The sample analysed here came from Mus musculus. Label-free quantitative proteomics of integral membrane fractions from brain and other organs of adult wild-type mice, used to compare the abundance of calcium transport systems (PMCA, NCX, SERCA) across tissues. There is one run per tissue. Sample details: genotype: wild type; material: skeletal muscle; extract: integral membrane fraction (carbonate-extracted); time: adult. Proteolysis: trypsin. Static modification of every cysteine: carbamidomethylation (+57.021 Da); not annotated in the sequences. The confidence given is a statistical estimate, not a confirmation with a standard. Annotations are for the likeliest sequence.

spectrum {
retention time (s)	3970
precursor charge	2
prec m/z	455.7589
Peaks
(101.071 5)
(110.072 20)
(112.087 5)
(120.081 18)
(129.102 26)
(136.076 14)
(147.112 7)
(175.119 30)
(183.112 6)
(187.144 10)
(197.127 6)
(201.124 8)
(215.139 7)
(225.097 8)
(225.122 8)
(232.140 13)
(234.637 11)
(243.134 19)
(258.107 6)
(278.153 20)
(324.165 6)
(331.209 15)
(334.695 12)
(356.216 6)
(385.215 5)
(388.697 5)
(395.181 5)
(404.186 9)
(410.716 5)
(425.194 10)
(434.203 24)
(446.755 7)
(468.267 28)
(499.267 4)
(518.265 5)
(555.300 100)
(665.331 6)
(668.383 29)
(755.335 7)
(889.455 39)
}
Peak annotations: 175.119 is y1 +R | 232.140 is y2 +G | 331.209 is y3 +V | 468.267 is y4 +H | 234.637 is y4²⁺ | 555.300 is y5 +S | 278.153 is y5²⁺ | 668.383 is y6 +I | 334.695 is y6²⁺ | 385.215 is y7²⁺ +T | 243.134 is b2 +(+27.99)-IT | 356.216 is b3 +I | 225.122 is b2-H2O | 215.139 is a2 | 446.755 is p-H2O²⁺ | 183.112 is IS-H2O internal | 201.124 is IS internal | 225.097 is SH internal | 324.165 is SHV internal | 110.072 is immonium H | 112.087 is immonium R-NH3
Proposed peptide: (+27.99)-ITISHVGR, 0.85
Modifications: formylation on the N-terminus | Chemical formula: C39H67N13O12 | Theoretical neutral mass: 909.5032 Da | Bond coverage: 7 of 7 | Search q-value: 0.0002 | Protein match: Myosin-binding protein C, fast-type (Mybpc2, Q5XKE0) | Protein's organism: Mus musculus | Measured neutral mass: 909.503 Da